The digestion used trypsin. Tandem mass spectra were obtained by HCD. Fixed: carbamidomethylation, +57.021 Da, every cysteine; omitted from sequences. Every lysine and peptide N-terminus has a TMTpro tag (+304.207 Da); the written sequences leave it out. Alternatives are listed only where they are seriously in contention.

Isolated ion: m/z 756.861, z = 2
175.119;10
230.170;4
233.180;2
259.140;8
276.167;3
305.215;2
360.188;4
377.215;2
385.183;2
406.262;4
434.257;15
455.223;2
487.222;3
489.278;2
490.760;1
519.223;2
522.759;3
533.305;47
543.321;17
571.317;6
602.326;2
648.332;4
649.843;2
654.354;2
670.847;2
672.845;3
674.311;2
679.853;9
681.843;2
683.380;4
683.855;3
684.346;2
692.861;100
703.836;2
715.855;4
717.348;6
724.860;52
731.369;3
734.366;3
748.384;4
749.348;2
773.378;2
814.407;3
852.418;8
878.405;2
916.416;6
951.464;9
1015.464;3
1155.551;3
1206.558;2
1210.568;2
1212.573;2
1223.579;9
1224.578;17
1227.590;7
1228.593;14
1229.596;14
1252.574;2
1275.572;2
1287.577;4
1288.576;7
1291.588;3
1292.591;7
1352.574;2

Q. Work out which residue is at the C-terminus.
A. Arginine [R].

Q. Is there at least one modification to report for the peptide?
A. Yes, it is modified: oxidation on M3 and oxidation on M4.

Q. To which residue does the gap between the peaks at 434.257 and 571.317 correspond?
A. That is a gap of 137.060, so it matches histidine (H) (residue mass 137.059).

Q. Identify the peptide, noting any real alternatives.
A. EHM[Oxidation]M[Oxidation]DGVTTR
Confidence: near certain

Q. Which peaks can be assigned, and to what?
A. y1+ = 175.119, y2-NH3+ = 259.140, y2+ = 276.167, cleaved tag = 305.215, y3-NH3+ = 360.188, y3+ = 377.215, a1+ = 406.262, b1+ = 434.257, b6++ = 519.223, y5+ = 533.305, a2+ = 543.321, b2+ = 571.317, y6+ = 648.332, b3-CH4SO+ = 654.354, parent-CH4SO++ = 724.860, y7-CH4SO+ = 731.369, y8-CH4SO+ = 878.405, b5-CH4SO+ = 916.416, y9-CH4SO+ = 1015.464

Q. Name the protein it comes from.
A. Protein kinase C alpha type (PRKCA, P17252, Homo sapiens), residues 487 to 496.